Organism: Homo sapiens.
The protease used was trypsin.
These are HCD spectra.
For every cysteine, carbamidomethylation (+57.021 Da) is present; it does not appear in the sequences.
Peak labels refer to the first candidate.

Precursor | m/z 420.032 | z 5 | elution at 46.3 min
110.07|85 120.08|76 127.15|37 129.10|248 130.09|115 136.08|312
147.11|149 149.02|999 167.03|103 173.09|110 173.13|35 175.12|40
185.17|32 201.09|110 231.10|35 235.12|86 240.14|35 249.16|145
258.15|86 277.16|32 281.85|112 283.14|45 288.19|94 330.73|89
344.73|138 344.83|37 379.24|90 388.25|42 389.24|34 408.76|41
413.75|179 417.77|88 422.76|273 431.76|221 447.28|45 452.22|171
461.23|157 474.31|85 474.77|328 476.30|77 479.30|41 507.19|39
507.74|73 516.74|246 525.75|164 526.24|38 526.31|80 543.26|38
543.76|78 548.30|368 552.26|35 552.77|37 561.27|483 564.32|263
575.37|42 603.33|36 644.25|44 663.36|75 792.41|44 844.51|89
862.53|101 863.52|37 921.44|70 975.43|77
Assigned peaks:
mz,ion
110.07,immonium H
129.10,y1-H2O
130.09,y1-NH3
147.11,y1
173.09,AE-CO internal
201.09,AE internal
235.12,PH internal
258.15,y2-H2O
288.19,b5^2+
344.73,b6^2+
379.24,b7-H2O^2+
388.25,b7^2+
389.24,y3
422.76,b8-H2O^2+
431.76,b8^2+
447.28,LPHV internal
452.22,y7-H2O^2+
461.23,y7^2+
476.30,b4
479.30,b9-H2O^2+
516.74,y8-H2O^2+
525.75,y8^2+
526.31,y4
552.26,y9-H2O^2+
552.77,y9-H2O^2+ iso1
561.27,y9^2+
575.37,b5
663.36,y5
792.41,y6
844.51,b8-H2O
862.53,b8
921.44,y7
Rank 1: KLPHVLSSIAEEEHHLEK (very strong)
Molecular formula: C93H150N26O29
Monoisotopic mass: 2095.1062 Da
Share of listed intensity explained: 49%
Protein's organism: Homo sapiens
Measured neutral mass: 2095.124 Da
Residues whose order the peaks leave open: K1-H4, L16-E17